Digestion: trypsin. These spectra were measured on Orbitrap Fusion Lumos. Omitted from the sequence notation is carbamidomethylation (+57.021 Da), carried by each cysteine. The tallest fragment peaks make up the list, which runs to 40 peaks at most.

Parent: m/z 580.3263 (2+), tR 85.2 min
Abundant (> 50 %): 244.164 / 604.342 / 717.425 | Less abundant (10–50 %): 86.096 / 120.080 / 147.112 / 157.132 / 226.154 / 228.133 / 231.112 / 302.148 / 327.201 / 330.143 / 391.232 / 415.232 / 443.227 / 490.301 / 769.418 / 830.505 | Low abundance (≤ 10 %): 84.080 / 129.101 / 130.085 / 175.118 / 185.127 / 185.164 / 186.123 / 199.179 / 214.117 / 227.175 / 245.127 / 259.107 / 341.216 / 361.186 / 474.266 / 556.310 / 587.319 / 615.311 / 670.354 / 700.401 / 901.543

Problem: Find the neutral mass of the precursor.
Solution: 1158.638 Da, which is the difference m/z − 1.00728 multiplied by 2.

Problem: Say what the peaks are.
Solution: 147.112 (y(1)), 244.164 (y(2)), 391.232 (y(3)), 490.301 (y(4)), 604.342 (y(5)), 717.425 (y(6)), 830.505 (y(7)), 901.543 (y(8)), 259.107 (b(2)), 330.143 (b(3)), 443.227 (b(4)), 556.310 (b(5)), 670.354 (b(6)), 769.418 (b(7)), 129.101 (y(1)-H2O), 130.085 (y(1)-NH3), 226.154 (y(2)-H2O), 587.319 (y(5)-NH3), 700.401 (y(6)-NH3), 231.112 (a(2)), 302.148 (a(3)), 415.232 (a(4)), 157.132 (internal AL-CO), 185.127 (internal AL), 186.123 (internal NV-CO), 199.179 (internal LL-CO), 214.117 (internal NV), 227.175 (internal LL), 228.133 (internal LN), 245.127 (internal FP), 327.201 (internal LNV), 341.216 (internal LLN), 361.186 (internal NVF), 474.266 (internal LNVF), 84.080 (immonium K-NH3), 86.096 (immonium L/I), 120.080 (immonium F)

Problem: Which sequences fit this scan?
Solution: [Gln->pyro-Glu]-QFALLNVFPK
Chance of being right: 0.99

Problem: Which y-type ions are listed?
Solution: y1, y2, y3, y4, y5, y6, y7 and y8.

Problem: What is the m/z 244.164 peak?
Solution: m/z 244.164 is y(2): the last 2 residues (PK), charge 1+.